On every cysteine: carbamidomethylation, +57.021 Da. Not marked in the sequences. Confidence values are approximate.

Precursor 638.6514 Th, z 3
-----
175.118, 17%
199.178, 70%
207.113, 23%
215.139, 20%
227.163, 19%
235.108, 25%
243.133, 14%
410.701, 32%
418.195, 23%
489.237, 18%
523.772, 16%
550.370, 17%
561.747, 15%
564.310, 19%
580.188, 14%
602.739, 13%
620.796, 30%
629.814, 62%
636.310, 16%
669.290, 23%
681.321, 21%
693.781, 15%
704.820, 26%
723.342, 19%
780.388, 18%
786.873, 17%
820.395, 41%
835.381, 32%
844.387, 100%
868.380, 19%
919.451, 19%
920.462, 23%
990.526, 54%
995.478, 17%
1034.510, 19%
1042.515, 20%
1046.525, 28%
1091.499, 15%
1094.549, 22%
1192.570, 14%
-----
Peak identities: {"y1 +R": 175.118, "y5": 489.237, "y6 +F": 636.310, "y7 +S": 723.342, "y8 +P": 820.395, "y8^2": 410.701, "y12": 1192.570, "y16^2": 786.873, "y17^2 +N[Deamidated]": 844.387, "b10": 995.478, "b11 +V": 1094.549, "y17-18^2": 835.381, "a2": 199.178, "internal-SF-28": 207.113, "internal-SF": 235.108}
Candidate: LIN[Deamidated]SVGHTGDVPSFAGADR - confident
Chemical formula: C82H128N24O29 | Calculated mass: 1912.9279 Da | Mass error: +2.3 ppm | Share of listed intensity explained: 45% | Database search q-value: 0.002 | Source protein: SKIP/SNW domain-containing protein (TGME49_233190, A0A125YK64) | Location: 508-526 | Species: Toxoplasma gondii | Precursor neutral mass: 1912.932 Da | Residues whose order the peaks leave open: S4-H7, T8-D10, A15-D18

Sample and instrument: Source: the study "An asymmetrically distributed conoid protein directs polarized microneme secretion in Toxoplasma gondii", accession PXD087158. The sample was taken from Toxoplasma gondii ME49. Peptides were produced with trypsin as the protease.